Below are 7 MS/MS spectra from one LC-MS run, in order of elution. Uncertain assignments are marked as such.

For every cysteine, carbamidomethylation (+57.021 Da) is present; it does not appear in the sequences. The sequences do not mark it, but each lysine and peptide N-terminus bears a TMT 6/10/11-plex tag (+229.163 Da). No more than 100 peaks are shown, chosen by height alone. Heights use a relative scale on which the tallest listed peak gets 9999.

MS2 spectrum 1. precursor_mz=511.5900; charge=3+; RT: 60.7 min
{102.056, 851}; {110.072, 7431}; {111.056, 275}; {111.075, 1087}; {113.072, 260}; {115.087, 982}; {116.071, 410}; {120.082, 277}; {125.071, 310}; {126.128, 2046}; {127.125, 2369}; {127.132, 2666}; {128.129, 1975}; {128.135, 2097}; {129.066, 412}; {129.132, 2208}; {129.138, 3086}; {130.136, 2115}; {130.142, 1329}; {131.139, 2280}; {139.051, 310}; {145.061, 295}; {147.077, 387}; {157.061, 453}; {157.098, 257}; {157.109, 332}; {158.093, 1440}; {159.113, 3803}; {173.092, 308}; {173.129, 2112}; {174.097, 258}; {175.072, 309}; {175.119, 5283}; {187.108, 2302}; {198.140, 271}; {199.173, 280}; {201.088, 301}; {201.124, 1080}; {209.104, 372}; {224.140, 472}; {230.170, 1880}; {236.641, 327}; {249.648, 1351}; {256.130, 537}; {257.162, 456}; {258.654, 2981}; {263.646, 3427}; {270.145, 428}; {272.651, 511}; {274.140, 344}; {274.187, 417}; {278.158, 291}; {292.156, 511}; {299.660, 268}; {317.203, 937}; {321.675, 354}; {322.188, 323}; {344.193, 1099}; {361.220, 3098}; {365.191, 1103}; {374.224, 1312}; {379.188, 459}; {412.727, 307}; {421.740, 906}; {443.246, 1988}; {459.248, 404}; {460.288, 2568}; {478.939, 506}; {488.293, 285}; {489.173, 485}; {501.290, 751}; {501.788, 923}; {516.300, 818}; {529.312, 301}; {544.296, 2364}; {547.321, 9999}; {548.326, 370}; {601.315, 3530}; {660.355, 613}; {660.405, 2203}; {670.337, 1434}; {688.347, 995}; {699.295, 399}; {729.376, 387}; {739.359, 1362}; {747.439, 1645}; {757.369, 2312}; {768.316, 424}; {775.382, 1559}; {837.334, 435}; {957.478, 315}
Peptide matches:
1) SGS(+79.97)TGSSLSVSVR: 0.75
2) SGST(+79.97)GSSLSVSVR: 0.20
Localization is not certain.
Matched peaks under the best match: 175.12 y(1), 274.19 y(2), 361.22 y(3), 460.29 y(4), 547.32 y(5), 660.41 y(6), 747.44 y(7), 317.20 b(1), 374.22 b(2), 699.30 b(5), 157.11 y(1)-18, 158.09 y(1)-17, 257.16 y(2)-17, 344.19 y(3)-17, 529.31 y(5)-18, 443.25 b(3)-98, 544.30 b(4)-98, 601.32 b(5)-98, 688.35 b(6)-98, 768.32 b(6)-18, 775.38 b(7)-98, 145.06 GS internal, 147.08 SS-28 internal, 157.06 SS-18 internal, 159.11 SV-28 internal, 173.13 SL-28 internal, 175.07 SS internal, 187.11 SV internal, 201.12 SL internal, 256.13 SVS-18 internal, 274.14 SVS internal, 230.17 tag ion, 126.13 reporter ion, 127.13 reporter ion, 127.13 reporter ion, 128.13 reporter ion, 128.14 reporter ion, 129.13 reporter ion, 129.14 reporter ion, 130.14 reporter ion, 130.14 reporter ion, 131.14 reporter ion, 548.33 y(5) M+1

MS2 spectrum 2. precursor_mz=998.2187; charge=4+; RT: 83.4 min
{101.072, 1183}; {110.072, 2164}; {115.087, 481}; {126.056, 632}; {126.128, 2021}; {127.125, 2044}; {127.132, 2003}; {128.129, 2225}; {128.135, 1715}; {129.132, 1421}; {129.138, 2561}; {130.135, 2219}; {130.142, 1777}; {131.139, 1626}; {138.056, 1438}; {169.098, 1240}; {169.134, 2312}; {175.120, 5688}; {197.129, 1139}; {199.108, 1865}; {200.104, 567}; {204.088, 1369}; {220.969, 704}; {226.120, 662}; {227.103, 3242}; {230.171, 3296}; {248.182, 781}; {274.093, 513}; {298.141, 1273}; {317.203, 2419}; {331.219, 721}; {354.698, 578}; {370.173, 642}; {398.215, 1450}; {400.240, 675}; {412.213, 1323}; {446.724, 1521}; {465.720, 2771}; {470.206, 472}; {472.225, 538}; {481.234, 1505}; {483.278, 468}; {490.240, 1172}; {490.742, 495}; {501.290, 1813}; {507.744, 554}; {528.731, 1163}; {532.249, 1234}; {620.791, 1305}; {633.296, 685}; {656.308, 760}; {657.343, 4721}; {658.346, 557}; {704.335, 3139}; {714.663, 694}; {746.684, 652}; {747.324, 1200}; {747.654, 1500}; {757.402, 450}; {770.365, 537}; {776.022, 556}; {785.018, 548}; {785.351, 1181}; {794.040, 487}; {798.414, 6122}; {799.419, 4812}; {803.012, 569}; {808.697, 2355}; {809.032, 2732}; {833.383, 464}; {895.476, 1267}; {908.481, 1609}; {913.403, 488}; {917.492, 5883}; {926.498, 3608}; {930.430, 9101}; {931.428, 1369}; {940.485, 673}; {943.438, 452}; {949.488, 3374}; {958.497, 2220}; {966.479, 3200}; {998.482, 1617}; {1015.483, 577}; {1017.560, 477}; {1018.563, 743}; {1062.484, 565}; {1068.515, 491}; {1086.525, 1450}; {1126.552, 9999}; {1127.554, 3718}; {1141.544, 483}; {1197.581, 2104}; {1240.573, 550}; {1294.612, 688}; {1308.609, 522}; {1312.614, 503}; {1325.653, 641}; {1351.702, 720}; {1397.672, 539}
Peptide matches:
1) SPSSS(+79.97)PSSSAPEPQHSEHNLAAVAQAPVPEATGGAGDR: 0.60
2) SPSS(+79.97)SPSSSAPEPQHSEHNLAAVAQAPVPEATGGAGDR: 0.30
Localization is not certain.
Matched peaks under the best match: 175.12 y(1), 532.25 y(6), 633.30 y(7), 704.34 y(8), 833.38 y(9), 930.43 y(10), 465.72 y(10)(2+), 1126.55 y(12), 1197.58 y(13), 1325.65 y(14), 317.20 b(1), 501.29 b(3), 747.32 b(19)(3+), 785.02 b(20)(3+), 808.70 b(21)(3+), 913.40 y(10)-17, 483.28 b(3)-18, 657.34 b(5)-98, 1086.53 b(10)-98, 169.10 AP internal, 169.13 PV-28 internal, 197.13 PV internal, 199.11 PE-28 internal, 200.10 AQ internal, 226.12 PQ internal, 227.10 PE internal, 298.14 APE internal, 101.07 immonium Q, 110.07 immonium H, 230.17 tag ion, 126.13 reporter ion, 127.13 reporter ion, 127.13 reporter ion, 128.13 reporter ion, 128.14 reporter ion, 129.13 reporter ion, 129.14 reporter ion, 130.14 reporter ion, 130.14 reporter ion, 131.14 reporter ion, 658.35 b(5)-98 M+1, 747.65 b(19)(3+) M+1, 785.35 b(20)(3+) M+1, 809.03 b(21)(3+) M+1, 931.43 y(10) M+1, 1127.55 y(12) M+1

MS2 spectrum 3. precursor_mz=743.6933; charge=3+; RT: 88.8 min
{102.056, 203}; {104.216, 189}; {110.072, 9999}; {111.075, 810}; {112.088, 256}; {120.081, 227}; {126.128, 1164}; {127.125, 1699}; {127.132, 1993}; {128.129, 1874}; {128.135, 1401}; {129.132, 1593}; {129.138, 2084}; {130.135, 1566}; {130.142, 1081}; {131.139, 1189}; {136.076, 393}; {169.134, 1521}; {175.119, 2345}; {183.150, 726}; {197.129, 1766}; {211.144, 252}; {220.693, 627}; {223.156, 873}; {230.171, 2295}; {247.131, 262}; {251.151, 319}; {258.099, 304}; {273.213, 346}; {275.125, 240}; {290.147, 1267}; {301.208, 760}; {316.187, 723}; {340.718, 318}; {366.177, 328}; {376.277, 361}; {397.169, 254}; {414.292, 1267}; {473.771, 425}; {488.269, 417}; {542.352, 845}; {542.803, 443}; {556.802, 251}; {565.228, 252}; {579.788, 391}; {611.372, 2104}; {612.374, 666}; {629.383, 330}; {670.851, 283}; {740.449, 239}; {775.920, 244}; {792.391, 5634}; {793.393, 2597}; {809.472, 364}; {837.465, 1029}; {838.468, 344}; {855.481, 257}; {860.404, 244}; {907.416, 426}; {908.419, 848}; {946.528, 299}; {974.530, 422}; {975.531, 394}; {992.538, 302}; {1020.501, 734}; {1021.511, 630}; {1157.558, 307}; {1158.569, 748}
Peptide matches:
1) ALQS(+79.97)PEHHIDPIYEDR: 0.99
Modified residues: phosphorylation on S4; Theoretical neutral mass: 2228.0466 Da; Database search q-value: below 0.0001
Matched peaks: 175.12 y(1), 290.15 y(2), 792.39 y(6), 907.42 y(7), 1020.50 y(8), 1157.56 y(9), 301.21 b(1), 414.29 b(2), 542.35 b(3), 565.23 y(4)-17, 611.37 b(4)-98, 837.47 b(6)-98, 974.53 b(7)-98, 273.21 a(1), 183.15 PI-28 internal, 211.14 PI internal, 223.16 HI-28 internal, 247.13 HH-28 internal, 251.15 HI internal, 275.13 HH internal, 366.18 HID internal, 102.06 immonium E, 110.07 immonium H, 112.09 immonium R-17, 136.08 immonium Y, 230.17 tag ion, 126.13 reporter ion, 127.13 reporter ion, 127.13 reporter ion, 128.13 reporter ion, 128.14 reporter ion, 129.13 reporter ion, 129.14 reporter ion, 130.14 reporter ion, 130.14 reporter ion, 131.14 reporter ion, 111.08 immonium H M+1, 612.37 b(4)-98 M+1, 793.39 y(6) M+1, 838.47 b(6)-98 M+1, 975.53 b(7)-98 M+1, 1021.51 y(8) M+1

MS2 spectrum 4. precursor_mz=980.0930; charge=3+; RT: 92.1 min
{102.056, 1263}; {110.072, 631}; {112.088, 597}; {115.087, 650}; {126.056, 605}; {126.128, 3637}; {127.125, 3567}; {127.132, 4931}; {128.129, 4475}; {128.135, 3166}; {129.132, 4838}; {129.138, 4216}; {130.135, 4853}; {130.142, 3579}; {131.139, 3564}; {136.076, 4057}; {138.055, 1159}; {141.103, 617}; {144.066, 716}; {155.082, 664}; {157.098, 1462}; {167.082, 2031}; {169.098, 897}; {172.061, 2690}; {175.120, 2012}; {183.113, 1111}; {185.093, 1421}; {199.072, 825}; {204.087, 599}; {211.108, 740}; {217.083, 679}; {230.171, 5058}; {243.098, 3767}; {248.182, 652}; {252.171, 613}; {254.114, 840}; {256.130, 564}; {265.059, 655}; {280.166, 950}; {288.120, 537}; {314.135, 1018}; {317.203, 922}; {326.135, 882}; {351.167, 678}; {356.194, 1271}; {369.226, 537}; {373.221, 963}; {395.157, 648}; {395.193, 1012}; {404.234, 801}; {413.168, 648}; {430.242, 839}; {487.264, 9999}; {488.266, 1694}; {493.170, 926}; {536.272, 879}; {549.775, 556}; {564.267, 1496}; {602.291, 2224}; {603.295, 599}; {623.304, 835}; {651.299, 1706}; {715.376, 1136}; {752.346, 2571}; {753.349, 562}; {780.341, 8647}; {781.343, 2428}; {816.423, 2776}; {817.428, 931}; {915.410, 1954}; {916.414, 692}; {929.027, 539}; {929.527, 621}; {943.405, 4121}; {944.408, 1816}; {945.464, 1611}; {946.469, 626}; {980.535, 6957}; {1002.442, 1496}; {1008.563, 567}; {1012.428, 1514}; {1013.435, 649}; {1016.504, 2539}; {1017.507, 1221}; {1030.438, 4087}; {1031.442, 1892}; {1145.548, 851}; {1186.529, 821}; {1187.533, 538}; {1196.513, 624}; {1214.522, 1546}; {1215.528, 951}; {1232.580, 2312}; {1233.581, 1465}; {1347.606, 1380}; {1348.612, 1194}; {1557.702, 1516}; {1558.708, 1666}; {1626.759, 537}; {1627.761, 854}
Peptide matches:
1) SSCSEYSPSPS(+79.97)LDSEAETLDGGPTR: 0.75
2) SSCSEYSPS(+79.97)PSLDSEAETLDGGPTR: 0.20
Localization is not certain.
Matched peaks under the best match: 175.12 y(1), 373.22 y(3), 430.24 y(4), 487.26 y(5), 602.29 y(6), 715.38 y(7), 816.42 y(8), 945.46 y(9), 1016.50 y(10), 1145.55 y(11), 1232.58 y(12), 1347.61 y(13), 317.20 b(1), 404.23 b(2), 564.27 b(3), 651.30 b(4), 780.34 b(5), 943.41 b(6), 1030.44 b(7), 1214.52 b(9), 356.19 y(3)-17, 1626.76 y(16)-98, 1012.43 b(7)-18, 1196.51 b(9)-18, 536.27 a(3), 623.30 a(4), 752.35 a(5), 915.41 a(6), 1002.44 a(7), 1186.53 a(9), 155.08 GP internal, 157.10 SP-28 internal, 167.08 SP-18 internal, 185.09 SP internal, 199.07 SE-18 internal, 217.08 SE internal, 256.13 GPT internal, 265.06 PS(+79.97) internal, 288.12 SEA internal, 493.17 PS(+79.97)LD internal, 102.06 immonium E, 112.09 immonium R-17, 136.08 immonium Y, 230.17 tag ion, 126.13 reporter ion, 127.13 reporter ion, 127.13 reporter ion, 128.13 reporter ion, 128.14 reporter ion, 129.13 reporter ion, 129.14 reporter ion, 130.14 reporter ion, 130.14 reporter ion, 131.14 reporter ion, 488.27 y(5) M+1, 603.30 y(6) M+1, 753.35 a(5) M+1, 781.34 b(5) M+1, 817.43 y(8) M+1, 916.41 a(6) M+1, 944.41 b(6) M+1, 946.47 y(9) M+1, 1013.44 b(7)-18 M+1, 1017.51 y(10) M+1, 1031.44 b(7) M+1, 1187.53 a(9) M+1, 1215.53 b(9) M+1, 1233.58 y(12) M+1, 1348.61 y(13) M+1, 1627.76 y(16)-98 M+1

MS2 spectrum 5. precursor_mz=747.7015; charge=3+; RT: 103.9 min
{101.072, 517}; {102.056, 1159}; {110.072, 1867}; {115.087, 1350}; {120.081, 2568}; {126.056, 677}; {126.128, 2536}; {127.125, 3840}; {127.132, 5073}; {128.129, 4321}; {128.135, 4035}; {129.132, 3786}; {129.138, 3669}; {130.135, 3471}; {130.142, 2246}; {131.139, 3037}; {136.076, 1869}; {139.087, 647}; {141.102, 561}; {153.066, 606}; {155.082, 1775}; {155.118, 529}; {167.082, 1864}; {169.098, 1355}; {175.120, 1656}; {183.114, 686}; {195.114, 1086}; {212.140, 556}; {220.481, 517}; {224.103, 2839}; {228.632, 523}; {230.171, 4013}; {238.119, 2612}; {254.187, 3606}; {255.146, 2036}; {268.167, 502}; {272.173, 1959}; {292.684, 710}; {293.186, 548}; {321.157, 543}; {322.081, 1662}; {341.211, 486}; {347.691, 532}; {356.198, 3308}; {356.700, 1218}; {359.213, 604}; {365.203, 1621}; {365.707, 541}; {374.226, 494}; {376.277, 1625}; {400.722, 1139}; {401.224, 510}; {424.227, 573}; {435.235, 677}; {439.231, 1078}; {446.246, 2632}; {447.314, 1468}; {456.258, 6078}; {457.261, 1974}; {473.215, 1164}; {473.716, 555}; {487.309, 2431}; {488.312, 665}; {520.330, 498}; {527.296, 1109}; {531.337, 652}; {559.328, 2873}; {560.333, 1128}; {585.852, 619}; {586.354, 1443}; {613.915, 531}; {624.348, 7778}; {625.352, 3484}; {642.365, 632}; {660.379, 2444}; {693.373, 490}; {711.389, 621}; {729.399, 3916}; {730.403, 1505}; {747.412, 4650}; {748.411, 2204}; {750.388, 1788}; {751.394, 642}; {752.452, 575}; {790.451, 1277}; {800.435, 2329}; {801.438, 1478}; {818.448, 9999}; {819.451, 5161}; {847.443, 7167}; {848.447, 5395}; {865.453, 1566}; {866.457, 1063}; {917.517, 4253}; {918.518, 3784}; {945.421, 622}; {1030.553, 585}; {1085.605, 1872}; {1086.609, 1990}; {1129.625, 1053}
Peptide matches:
1) ESITSAVVS(+79.97)LPGS(+79.97)PAPSPR: 0.99
Modified residues: phosphorylation on S9 and phosphorylation on S13; Theoretical neutral mass: 2240.0694 Da; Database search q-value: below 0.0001
Matched peaks: 175.12 y(1), 272.17 y(2), 456.26 y(4), 228.63 y(4)(2+), 527.30 y(5), 624.35 y(6), 945.42 y(9), 473.22 y(9)(2+), 359.21 b(1), 446.25 b(2), 559.33 b(3), 660.38 b(4), 818.45 b(6), 917.52 b(7), 255.15 y(2)-17, 439.23 y(4)-17, 693.37 y(7)-98, 750.39 y(8)-98, 847.44 y(9)-98, 424.23 y(9)-98(2+), 642.37 b(4)-18, 729.40 b(5)-18, 800.44 b(6)-18, 1085.61 b(9)-98, 531.34 a(3), 790.45 a(6), 141.10 PA-28 internal, 155.08 PG internal, 169.10 PA internal, 268.17 LPG internal, 322.08 PGS(+79.97) internal, 102.06 immonium E, 230.17 tag ion, 126.13 reporter ion, 127.13 reporter ion, 127.13 reporter ion, 128.13 reporter ion, 128.14 reporter ion, 129.13 reporter ion, 129.14 reporter ion, 130.14 reporter ion, 130.14 reporter ion, 131.14 reporter ion, 457.26 y(4) M+1, 473.72 y(9)(2+) M+1, 560.33 b(3) M+1, 625.35 y(6) M+1, 730.40 b(5)-18 M+1, 751.39 y(8)-98 M+1, 801.44 b(6)-18 M+1, 819.45 b(6) M+1, 848.45 y(9)-98 M+1, 918.52 b(7) M+1, 1086.61 b(9)-98 M+1

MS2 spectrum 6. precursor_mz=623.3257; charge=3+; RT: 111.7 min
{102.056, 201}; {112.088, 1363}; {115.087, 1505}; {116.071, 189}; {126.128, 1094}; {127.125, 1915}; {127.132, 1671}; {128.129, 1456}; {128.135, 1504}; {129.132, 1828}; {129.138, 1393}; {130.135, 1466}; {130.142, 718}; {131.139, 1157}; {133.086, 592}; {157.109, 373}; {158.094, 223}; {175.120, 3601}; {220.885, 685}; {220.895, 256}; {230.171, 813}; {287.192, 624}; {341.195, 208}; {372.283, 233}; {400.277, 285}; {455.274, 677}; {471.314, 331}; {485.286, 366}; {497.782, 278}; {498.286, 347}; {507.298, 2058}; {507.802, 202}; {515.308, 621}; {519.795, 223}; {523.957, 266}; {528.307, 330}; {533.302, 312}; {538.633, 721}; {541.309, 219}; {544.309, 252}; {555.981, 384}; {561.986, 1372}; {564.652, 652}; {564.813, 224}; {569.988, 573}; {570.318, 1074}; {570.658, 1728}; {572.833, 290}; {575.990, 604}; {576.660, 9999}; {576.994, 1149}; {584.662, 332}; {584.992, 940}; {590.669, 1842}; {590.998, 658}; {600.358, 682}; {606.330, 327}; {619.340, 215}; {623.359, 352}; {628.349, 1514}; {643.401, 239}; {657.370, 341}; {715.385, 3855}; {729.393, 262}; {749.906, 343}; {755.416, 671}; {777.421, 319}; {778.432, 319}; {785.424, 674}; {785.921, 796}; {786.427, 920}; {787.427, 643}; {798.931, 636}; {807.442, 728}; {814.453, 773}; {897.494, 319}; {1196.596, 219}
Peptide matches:
1) GLAEDVTRTT(+79.97)PSRR: 0.75
2) GLAEDVT(+79.97)RTTPSRR: 0.10
3) GLAEDVTRT(+79.97)TPSRR: 0.10
Localization is not certain.
Matched peaks under the best match: 175.12 y(1), 515.31 y(4), 287.19 b(1), 400.28 b(2), 471.31 b(3), 600.36 b(4), 715.39 b(5), 814.45 b(6), 157.11 y(1)-18, 158.09 y(1)-17, 528.31 y(9)-98(2+), 897.49 b(7)-18, 628.35 b(10)-98(2+), 372.28 a(2), 590.67 precursor-98(3+), 341.20 PSR internal, 102.06 immonium E, 112.09 immonium R-17, 230.17 tag ion, 126.13 reporter ion, 127.13 reporter ion, 127.13 reporter ion, 128.13 reporter ion, 128.14 reporter ion, 129.13 reporter ion, 129.14 reporter ion, 130.14 reporter ion, 130.14 reporter ion, 131.14 reporter ion, 591.00 precursor-98(3+) M+1

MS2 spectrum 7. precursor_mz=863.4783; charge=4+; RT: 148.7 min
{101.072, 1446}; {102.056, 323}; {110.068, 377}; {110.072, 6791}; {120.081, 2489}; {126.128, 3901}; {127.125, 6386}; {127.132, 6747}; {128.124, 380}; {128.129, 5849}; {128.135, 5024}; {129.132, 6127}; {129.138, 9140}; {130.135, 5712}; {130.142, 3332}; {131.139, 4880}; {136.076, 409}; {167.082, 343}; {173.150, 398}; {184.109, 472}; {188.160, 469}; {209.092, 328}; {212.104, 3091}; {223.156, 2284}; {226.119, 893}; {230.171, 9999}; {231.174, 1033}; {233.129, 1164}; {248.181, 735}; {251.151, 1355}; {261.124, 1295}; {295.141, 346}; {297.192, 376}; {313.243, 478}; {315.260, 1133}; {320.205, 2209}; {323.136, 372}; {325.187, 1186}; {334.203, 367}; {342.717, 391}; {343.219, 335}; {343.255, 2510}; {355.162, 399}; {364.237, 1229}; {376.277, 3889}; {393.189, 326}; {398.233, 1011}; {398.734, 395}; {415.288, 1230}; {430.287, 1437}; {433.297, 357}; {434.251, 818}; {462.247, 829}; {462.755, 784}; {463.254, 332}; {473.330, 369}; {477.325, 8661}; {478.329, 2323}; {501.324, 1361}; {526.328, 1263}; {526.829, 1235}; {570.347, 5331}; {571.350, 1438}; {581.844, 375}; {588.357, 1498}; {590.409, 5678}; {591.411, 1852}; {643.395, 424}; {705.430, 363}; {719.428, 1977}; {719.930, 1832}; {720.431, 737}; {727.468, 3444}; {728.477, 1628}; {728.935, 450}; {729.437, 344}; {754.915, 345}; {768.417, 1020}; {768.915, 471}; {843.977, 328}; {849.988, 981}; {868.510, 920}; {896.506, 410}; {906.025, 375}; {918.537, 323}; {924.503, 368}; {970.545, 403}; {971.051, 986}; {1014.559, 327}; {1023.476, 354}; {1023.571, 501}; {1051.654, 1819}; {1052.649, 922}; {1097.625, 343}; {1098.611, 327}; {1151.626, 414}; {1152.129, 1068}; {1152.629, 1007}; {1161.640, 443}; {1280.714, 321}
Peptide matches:
1) LSAS(+79.97)PQEVGKPYLESFQPNLHITK: 0.99
Modified residues: phosphorylation on S4; Theoretical neutral mass: 3449.8568 Da
Matched peaks: 376.28 y(1), 477.33 y(2), 590.41 y(3), 727.47 y(4), 364.24 y(4)(2+), 1051.65 y(7), 526.33 y(7)(2+), 343.26 b(1), 430.29 b(2), 501.32 b(3), 768.42 b(10)(2+), 581.84 y(8)-17(2+), 570.35 b(4)-98, 924.50 b(7)-98, 1023.57 b(8)-98, 719.43 b(10)-98(2+), 906.03 b(13)-98(2+), 970.55 b(14)-98(2+), 1151.63 b(17)-98(2+), 315.26 a(1), 473.33 a(3), 184.11 PN-28 internal, 212.10 PN internal, 223.16 LH-28 internal, 226.12 PQ internal, 233.13 PY-28 internal, 251.15 LH internal, 261.12 PY internal, 325.19 PNL internal, 355.16 PQE internal, 415.29 GK internal, 462.25 PNLH internal, 643.40 EVGK internal, 868.51 PQEVGK internal, 101.07 immonium Q, 102.06 immonium E, 110.07 immonium H, 120.08 immonium F, 136.08 immonium Y, 230.17 tag ion, 126.13 reporter ion, 127.13 reporter ion, 127.13 reporter ion, 128.12 reporter ion, 128.13 reporter ion, 128.14 reporter ion, 129.13 reporter ion, 129.14 reporter ion, 130.14 reporter ion, 130.14 reporter ion, 131.14 reporter ion, 231.17 tag ion M+1, 463.25 PNLH internal M+1, 478.33 y(2) M+1, 526.83 y(7)(2+) M+1, 571.35 b(4)-98 M+1, 591.41 y(3) M+1, 719.93 b(10)-98(2+) M+1, 720.43 b(10)-98(2+) M+2, 728.48 y(4) M+1, 768.92 b(10)(2+) M+1, 1052.65 y(7) M+1, 1152.13 b(17)-98(2+) M+1, 1152.63 b(17)-98(2+) M+2

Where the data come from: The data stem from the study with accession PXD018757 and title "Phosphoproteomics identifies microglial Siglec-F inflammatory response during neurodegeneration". The sample analysed here came from Mus musculus. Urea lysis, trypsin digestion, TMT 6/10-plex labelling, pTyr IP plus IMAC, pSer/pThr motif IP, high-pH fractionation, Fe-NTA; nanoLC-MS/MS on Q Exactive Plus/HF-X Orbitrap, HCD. Sample details: method: TMT labelled, phosphopeptide enrichment, LC-MS/MS. Enzymatic digestion was performed using trypsin. The technique used to fragment the peptides was HCD.